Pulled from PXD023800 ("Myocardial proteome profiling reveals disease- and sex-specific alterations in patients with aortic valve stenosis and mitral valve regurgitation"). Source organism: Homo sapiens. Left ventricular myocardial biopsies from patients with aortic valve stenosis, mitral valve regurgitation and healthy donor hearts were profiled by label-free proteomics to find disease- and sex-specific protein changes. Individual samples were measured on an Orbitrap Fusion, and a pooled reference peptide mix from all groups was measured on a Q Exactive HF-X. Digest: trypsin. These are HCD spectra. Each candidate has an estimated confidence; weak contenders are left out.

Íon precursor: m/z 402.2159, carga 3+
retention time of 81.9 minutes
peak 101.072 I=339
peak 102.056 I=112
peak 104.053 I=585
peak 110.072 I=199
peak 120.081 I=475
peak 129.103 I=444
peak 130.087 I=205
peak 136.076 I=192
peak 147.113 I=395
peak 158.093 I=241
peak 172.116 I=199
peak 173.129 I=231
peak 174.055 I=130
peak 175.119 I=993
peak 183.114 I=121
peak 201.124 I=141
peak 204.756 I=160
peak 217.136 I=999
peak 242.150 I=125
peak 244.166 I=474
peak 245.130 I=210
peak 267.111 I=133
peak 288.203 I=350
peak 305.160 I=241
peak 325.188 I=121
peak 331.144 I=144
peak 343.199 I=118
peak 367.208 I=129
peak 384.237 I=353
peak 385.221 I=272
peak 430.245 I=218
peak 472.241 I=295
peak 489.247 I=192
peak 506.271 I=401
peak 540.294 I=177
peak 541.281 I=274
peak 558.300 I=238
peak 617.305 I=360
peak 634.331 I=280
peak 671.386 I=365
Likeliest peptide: DKVEVQW(diox)LR
Confidence in the match: very likely
Monoisotopic mass: 1203.6248 Da
Precursor mass error: +0.9 ppm
Share of listed intensity explained: 36%
Backbone bonds with an ion: 6 of 8
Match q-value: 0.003
Protein match: Titin (TTN, Q8WZ42)
Residues: 13865-13873
Observed mass: 1203.626 Da
Residues whose order the peaks leave open: D1-V3
Assigned peaks:
101.072 Imm-Q
102.056 Imm-E
158.093 y1-NH3+
175.119 y1+
245.130 y3-NH3++
288.203 y2+
325.188 b3-H2O+
343.199 b3+
367.208 y5++
472.241 b4+
489.247 y3-NH3+
506.271 y3+
617.305 y4-NH3+
634.331 y4+